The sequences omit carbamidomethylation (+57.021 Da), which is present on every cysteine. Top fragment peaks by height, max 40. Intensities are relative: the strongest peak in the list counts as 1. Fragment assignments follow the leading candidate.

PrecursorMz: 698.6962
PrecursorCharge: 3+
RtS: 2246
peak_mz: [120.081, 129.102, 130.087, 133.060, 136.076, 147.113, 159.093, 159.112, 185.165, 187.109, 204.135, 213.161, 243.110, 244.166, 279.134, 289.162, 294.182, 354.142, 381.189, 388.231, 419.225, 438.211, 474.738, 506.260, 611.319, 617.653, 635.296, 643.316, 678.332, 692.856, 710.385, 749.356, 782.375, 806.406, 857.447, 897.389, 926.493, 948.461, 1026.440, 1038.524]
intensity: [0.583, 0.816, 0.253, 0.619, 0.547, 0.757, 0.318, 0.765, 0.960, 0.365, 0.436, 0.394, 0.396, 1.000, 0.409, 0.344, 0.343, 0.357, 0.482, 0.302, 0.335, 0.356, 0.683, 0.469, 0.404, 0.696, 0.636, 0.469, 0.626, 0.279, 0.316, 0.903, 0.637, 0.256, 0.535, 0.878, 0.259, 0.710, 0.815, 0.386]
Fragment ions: 147.113 is y1; 294.182 is y2; 611.319 is y5; 710.385 is y6; 1038.524 is y9; 857.447 is y16 2+; 617.653 is y17 3+; 381.189 is b4; 438.211 is b5; 806.406 is b9; 643.316 is b13 2+; 692.856 is b14 2+; 129.102 is y1-H2O; 130.087 is y1-NH3; 120.081 is immonium F; 136.076 is immonium Y
Best match: SGVHGPALSLHNDVVGPYFK
How sure: very likely
Chemical formula: C96H144N26O27
Theoretical neutral mass: 2093.0694 Da
Precursor mass error: -1.3 ppm
Share of listed intensity explained: 35%
Precursor neutral mass: 2093.067 Da

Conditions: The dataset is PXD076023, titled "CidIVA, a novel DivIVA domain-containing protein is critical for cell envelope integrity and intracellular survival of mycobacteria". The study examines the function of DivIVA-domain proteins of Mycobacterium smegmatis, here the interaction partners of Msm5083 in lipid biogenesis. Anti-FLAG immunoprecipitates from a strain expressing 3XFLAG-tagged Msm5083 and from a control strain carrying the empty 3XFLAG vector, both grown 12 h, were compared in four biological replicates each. The sample: organism: Mycobacterium smegmatis; material: cell lysate immunoprecipitate; treatment: anti-FLAG pull-down; time: 12 h growth. The proteins underwent trypsin digestion. Precursors were fragmented using HCD; instrument: orbitrap.